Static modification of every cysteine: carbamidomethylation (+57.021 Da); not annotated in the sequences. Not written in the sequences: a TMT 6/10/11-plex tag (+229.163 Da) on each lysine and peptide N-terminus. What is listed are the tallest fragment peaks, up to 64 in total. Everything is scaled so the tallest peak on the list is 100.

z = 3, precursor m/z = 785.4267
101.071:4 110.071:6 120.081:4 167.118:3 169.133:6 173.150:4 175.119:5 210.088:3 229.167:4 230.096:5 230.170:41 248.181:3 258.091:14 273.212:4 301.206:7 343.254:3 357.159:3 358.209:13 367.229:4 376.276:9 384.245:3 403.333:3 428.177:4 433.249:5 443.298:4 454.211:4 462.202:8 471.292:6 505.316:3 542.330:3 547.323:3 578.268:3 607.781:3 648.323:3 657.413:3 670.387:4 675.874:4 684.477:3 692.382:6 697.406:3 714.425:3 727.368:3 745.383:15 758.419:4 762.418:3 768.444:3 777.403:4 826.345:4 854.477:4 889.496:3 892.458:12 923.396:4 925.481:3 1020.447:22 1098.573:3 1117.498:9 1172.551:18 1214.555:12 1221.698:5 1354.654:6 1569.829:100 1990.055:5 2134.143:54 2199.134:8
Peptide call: AM(ox)EALATAEQACKEK - probable
Calculated mass: 2353.2590 Da | Precursor error: -0.3 ppm | Source protein: Ribosome-binding protein 1 (RRBP1, Q9P2E9) | Taxon: Homo sapiens | Neutral mass: 2353.258 Da | Residues the ladder does not order: M2-E3, L5-A8, A11-K13
Assignments: {"Q immonium": 101.071, "intact tag": 230.170, "a1": 273.212, "b1": 301.206, "y1": 376.276, "b2-CH4SO": 384.245, "y2": 505.316, "y5^2": 547.323, "b4": 648.323, "y7^2": 675.874, "b5-CH4SO": 697.406, "b6-CH4SO": 768.444, "y12^2": 889.496, "b13^2": 925.481, "y6": 1221.698, "y14-CH4SO": 1990.055}

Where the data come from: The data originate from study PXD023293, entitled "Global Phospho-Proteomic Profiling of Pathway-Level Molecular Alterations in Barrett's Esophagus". Sample: Homo sapiens. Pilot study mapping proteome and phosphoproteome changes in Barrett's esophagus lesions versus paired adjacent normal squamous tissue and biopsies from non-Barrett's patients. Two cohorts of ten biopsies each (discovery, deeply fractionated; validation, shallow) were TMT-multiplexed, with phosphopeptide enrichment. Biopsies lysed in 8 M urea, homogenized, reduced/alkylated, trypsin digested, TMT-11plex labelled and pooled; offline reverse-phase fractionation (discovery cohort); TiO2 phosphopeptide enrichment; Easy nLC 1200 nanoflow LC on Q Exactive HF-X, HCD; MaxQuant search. Recorded for this sample: material: esophageal biopsy; multiplexed: Barrett's esophagus, paired adjacent normal and non-Barrett's control biopsies. Digestion of the proteins employed trypsin. MS instrument: Q Exactive HF-X. Multiply charged fragments may be listed at their singly charged m/z, since the data were charge-deconvoluted.